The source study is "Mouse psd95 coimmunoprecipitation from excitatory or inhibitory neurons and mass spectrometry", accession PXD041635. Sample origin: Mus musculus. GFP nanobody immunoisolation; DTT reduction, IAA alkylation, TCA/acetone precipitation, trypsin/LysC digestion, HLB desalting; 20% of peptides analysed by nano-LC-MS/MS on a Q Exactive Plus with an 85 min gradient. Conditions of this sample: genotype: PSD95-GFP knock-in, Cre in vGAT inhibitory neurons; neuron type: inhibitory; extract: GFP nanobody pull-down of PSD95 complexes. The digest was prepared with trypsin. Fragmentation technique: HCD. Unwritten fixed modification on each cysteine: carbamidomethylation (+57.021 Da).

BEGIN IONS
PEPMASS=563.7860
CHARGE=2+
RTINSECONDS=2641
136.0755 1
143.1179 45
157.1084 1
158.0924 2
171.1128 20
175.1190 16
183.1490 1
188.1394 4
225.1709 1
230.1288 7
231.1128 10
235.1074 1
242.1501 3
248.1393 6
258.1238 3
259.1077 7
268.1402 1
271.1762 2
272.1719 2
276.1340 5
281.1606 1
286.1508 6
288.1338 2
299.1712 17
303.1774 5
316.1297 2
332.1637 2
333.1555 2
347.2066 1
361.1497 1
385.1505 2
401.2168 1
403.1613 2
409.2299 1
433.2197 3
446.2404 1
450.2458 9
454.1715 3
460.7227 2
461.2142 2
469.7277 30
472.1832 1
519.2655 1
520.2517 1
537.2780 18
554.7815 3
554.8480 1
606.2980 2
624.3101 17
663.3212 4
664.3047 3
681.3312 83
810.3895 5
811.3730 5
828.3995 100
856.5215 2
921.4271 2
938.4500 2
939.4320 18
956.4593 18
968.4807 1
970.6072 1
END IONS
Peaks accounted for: {"828.3995": "y7", "681.3312": "y6", "143.1179": "a2", "469.7277": "y8-H2O^2", "171.1128": "b2", "939.4320": "y8-NH3", "537.2780": "y4", "956.4593": "y8", "624.3101": "y5", "299.1712": "b3", "175.1190": "y1", "450.2458": "y3", "248.1393": "int. QF-CO", "286.1508": "y2-NH3", "303.1774": "y2", "810.3895": "y7-H2O", "811.3730": "y7-NH3", "276.1340": "int. QF", "663.3212": "y6-H2O", "664.3047": "y6-NH3", "554.7815": "prec-H2O^2", "433.2197": "y3-NH3", "242.1501": "int. LQ", "332.1637": "y6-H2O^2", "938.4500": "y8-H2O", "606.2980": "y5-H2O", "158.0924": "y1-NH3", "271.1762": "a3", "333.1555": "int. QFG", "520.2517": "y4-NH3", "157.1084": "y1-H2O", "446.2404": "b4", "281.1606": "b3-H2O", "235.1074": "int. SF", "519.2655": "y4-H2O"}
ID: GLQFGSSFQR (firm, 99%)
Mods: none
Elemental formula: C50H75N15O15
Theoretical neutral mass: 1125.5567 Da
Precursor mass error: +0.7 ppm
Matched intensity: 87%
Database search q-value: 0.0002
Taxon: Mus musculus
Observed mass: 1125.557 Da
Order not fixed by the main ion series: G1-L2